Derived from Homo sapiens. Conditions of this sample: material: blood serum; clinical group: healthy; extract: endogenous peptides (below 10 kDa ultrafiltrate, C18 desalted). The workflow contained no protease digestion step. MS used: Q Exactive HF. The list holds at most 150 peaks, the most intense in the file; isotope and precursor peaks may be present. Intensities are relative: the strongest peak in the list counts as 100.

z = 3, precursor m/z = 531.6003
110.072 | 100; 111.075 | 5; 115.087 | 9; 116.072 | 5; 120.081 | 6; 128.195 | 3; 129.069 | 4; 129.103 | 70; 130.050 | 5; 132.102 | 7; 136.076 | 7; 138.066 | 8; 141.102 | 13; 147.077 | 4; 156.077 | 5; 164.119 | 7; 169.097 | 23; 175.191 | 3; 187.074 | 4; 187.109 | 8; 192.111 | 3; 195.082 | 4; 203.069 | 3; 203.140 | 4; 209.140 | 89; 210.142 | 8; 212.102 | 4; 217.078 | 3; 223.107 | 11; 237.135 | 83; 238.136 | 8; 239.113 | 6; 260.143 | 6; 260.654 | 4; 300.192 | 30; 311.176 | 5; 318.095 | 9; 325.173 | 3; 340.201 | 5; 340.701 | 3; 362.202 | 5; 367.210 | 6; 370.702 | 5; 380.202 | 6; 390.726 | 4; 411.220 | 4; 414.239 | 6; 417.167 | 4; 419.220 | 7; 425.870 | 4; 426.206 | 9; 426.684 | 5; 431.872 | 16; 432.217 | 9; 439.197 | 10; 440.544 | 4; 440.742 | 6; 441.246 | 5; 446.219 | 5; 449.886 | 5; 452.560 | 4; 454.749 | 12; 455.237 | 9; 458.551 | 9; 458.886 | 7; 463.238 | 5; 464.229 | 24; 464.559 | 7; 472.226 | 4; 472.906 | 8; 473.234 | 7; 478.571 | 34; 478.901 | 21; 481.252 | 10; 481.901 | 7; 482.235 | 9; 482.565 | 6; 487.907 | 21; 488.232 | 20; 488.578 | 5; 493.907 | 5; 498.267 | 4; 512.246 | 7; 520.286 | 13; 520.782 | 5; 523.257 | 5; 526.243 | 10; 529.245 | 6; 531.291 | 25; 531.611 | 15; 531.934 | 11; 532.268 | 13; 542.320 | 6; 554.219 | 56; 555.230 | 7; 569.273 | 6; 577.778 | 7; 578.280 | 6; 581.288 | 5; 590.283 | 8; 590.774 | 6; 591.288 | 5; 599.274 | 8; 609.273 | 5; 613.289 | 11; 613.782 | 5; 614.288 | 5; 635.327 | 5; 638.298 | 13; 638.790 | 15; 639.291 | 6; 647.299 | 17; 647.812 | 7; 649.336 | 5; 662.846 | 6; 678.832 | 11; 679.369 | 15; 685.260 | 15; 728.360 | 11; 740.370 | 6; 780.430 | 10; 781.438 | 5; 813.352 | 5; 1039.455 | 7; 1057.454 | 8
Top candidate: HVSDDMKTHKNPAL
Probability correct: 99%
Molecular formula: C67H109N21O22S; Error: +0.9 ppm; Explained intensity: 49%; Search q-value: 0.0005; Protein: Adenylyl cyclase-associated protein 1 (CAP1, Q01518); Organism: Homo sapiens; Stretches of unproven order: none
Labelled peaks:
- 132.10: y1
- 203.14: y2
- 300.19: y3
- 414.24: y4
- 542.32: y5
- 340.20: y6²⁺
- 780.43: y7
- 390.73: y7²⁺
- 520.29: y9²⁺
- 635.33: y11²⁺
- 678.83: y12²⁺
- 728.36: y13²⁺
- 237.14: b2
- 439.20: b4
- 554.22: b5
- 685.26: b6
- 813.35: b7
- 526.24: b9²⁺
- 590.28: b10²⁺
- 647.30: b11²⁺
- 581.29: b10-H2O²⁺
- 638.30: b11-H2O²⁺
- 638.79: b11-NH3²⁺
- 209.14: a2
- 141.10: int PA-CO
- 169.10: int PA
- 187.11: int VS
- 212.10: int NP
- 239.11: int TH
- 260.14: int MK
- 318.10: int SDD
- 367.21: int KTH
- 380.20: int HKN
- 481.25: int THKN
- 110.07: imm(H)
- 111.08: imm(H)+i
- 210.14: a2+i
- 238.14: b2+i
- 340.70: y6²⁺+i
- 520.78: y9²⁺+i
- 639.29: b11-NH3²⁺+i
- 781.44: y7+i